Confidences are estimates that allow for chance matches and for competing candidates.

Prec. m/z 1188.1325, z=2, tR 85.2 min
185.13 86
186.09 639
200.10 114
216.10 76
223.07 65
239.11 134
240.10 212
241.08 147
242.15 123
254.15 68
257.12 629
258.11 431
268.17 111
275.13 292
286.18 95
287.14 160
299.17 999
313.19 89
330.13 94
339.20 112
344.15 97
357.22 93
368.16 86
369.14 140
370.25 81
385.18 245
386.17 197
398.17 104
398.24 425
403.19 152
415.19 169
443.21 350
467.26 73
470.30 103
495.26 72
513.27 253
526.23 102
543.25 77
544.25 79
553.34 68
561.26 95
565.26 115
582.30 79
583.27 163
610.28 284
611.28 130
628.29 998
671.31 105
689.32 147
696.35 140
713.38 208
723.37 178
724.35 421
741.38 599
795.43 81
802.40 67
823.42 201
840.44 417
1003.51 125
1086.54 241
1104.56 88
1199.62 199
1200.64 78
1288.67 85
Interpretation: [Carbamidomethyl]-GALVDDIVYTIALTAIQSAQQQ (confidence 75%); alternatively other (confidence 25%)
Observed mass: 2374.250 Da
Assigned peaks:
185.13,int. AL
186.09,b2
200.10,int. AQ
216.10,int. QS
242.15,int. IQ
257.12,y2-H2O
258.11,y2-NH3
268.17,int. TIA-H2O
275.13,y2
286.18,int. TIA
287.14,int. QSA
299.17,b3
313.19,int. AIQ
330.13,int. VDD
344.15,int. DDI
357.22,int. ALTA
370.25,a4
385.18,y3-H2O
386.17,y3-NH3
398.24,b4
403.19,y3
443.21,int. LVDD
495.26,b5-H2O
513.27,b5
543.25,y5-H2O
561.26,y5
610.28,b6-H2O
628.29,b6
671.31,y6-H2O
689.32,y6
713.38,a7
723.37,b7-H2O
741.38,b7
802.40,y7
840.44,b8
1003.51,b9
1086.54,b10-H2O
1104.56,b10
1199.62,b11-H2O
1288.67,b12

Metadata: Derived from Escherichia coli. Digested with trypsin. For these measurements the instrument was Q Exactive and fragmentation was done by HCD.